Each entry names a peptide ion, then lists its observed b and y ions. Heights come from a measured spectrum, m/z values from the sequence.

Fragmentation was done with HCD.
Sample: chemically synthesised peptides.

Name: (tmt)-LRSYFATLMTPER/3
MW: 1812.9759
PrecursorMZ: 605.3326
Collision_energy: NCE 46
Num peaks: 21
175.119 999 y1+
250.181 100 b2++
293.697 50 b3++
304.162 40 y2+
343.254 130 b1+
375.229 50 b4++
401.214 180 y3+
448.763 50 b5++
484.282 80 b6++
502.262 100 y4+
534.806 220 b7++
586.387 30 b3+
591.348 100 b8++
633.302 180 y5+
746.387 100 y6+
749.451 90 b4+
847.434 80 y7+
896.519 30 b5+
918.471 50 y8+
967.556 40 b6+
1068.604 30 b7+

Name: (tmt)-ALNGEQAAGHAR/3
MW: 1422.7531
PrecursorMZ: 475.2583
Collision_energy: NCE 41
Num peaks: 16
175.119 689 y1+
192.111 130 y3++
220.622 190 y4++
246.156 270 y2+
256.140 200 y5++
301.207 919 b1+
383.215 140 y3+
414.291 999 b2+
440.236 619 y4+
511.274 739 y5+
528.334 689 b3+
582.311 589 y6+
585.356 939 b4+
710.369 200 y7+
714.398 639 b5+
842.457 120 b6+

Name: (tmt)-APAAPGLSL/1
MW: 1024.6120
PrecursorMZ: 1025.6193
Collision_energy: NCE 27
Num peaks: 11
301.207 250 b1+
398.260 30 b2+
469.297 180 b3+
486.292 370 y5+
540.334 999 b4+
557.329 80 y6+
637.387 20 b5+
694.409 40 b6+
725.419 360 y8+
807.493 150 b7+
894.525 90 b8+

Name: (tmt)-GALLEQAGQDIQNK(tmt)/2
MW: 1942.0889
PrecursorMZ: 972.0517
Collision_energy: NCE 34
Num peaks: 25
287.192 210 b1+
358.229 719 b2+
376.276 539 y1+
471.313 999 b3+
490.319 569 y2+
584.397 719 b4+
618.377 549 y3+
713.440 799 b5+
731.461 729 y4+
841.498 529 b6+
846.488 210 y5+
912.535 310 b7+
969.557 120 b8+
974.547 80 y6+
1031.568 360 y7+
1097.615 100 b9+
1102.605 260 y8+
1212.642 340 b10+
1230.664 140 y9+
1325.726 60 b11+
1359.707 120 y10+
1453.785 40 b12+
1472.791 70 y11+
1567.828 30 b13+
1585.875 40 y12+

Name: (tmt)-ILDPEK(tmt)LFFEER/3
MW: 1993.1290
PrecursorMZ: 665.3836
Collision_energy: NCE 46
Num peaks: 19
175.119 749 y1+
304.162 599 y2+
343.254 569 b1+
433.204 60 y3+
456.338 250 b2+
571.365 999 b3+
577.863 240 b6++
580.273 80 y4+
599.345 40 y7++
634.405 80 b7++
663.866 20 y8++
668.418 20 b4+
707.939 30 b8++
712.393 210 y9++
727.341 100 y5+
797.461 70 b5+
840.425 80 y6+
1197.683 10 y7+
1423.778 40 y9+

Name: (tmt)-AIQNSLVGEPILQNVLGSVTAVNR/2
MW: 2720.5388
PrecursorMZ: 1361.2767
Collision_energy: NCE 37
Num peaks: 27
175.119 220 y1+
289.162 100 y2+
301.207 999 b1+
388.230 120 y3+
414.291 799 b2+
459.267 140 y4+
542.350 639 b3+
560.315 220 y5+
656.393 559 b4+
659.383 100 y6+
742.433 50 y14++
743.425 839 b5+
746.416 100 y7+
803.437 320 y8+
856.509 929 b6+
916.521 260 y9+
955.577 659 b7+
1012.599 240 b8+
1015.589 90 y10+
1129.632 140 y11+
1141.641 599 b9+
1257.691 130 y12+
1351.778 90 b11+
1370.775 130 y13+
1580.912 400 y15+
1766.976 180 y17+
1866.044 60 y18+